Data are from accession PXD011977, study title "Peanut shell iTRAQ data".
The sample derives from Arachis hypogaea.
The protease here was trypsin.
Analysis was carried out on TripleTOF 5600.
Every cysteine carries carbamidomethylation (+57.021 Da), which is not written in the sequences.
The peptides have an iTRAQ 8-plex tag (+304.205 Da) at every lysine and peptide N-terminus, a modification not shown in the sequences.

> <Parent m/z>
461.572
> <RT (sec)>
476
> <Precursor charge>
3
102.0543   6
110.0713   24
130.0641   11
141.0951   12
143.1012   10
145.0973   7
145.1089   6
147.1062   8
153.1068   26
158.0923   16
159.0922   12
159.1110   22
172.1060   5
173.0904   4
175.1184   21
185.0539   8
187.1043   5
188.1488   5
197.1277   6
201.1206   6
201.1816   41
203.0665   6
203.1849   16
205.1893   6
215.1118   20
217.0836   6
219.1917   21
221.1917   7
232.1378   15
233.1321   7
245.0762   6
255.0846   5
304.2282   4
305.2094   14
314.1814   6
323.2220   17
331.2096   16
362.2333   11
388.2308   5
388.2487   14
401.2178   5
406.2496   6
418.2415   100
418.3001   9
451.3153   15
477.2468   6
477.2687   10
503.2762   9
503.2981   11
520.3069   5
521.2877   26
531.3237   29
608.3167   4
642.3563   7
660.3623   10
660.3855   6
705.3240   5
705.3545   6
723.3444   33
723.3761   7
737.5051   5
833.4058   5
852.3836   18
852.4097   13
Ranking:
#1 TDSN[Deamidated]EISVGR [very strong]
Elemental formula: C49[13C]7H95N16[15N]O23
Backbone bonds with an ion: 8 of 9
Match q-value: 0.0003
Taxon: Arachis hypogaea
Fragment matches:
mz,ion
418.2415,y4+
723.3444,b4+
531.3237,y5+
521.2877,b2+
175.1184,y1+
215.1118,y2-NH3+
852.3836,b5+
158.0923,y1-NH3+
331.2096,y3+
232.1378,y2+
305.2094,whole tag
660.3623,y6+
503.2762,b2-H2O+
185.0539,DS-H2O internal
642.3563,y6-H2O+
102.0543,immonium E
201.1206,IS internal
203.0665,DS internal
314.1814,y3-NH3+
245.0762,N[Deamidated]E internal
401.2178,y4-NH3+
705.3240,b4-H2O+
608.3167,b3+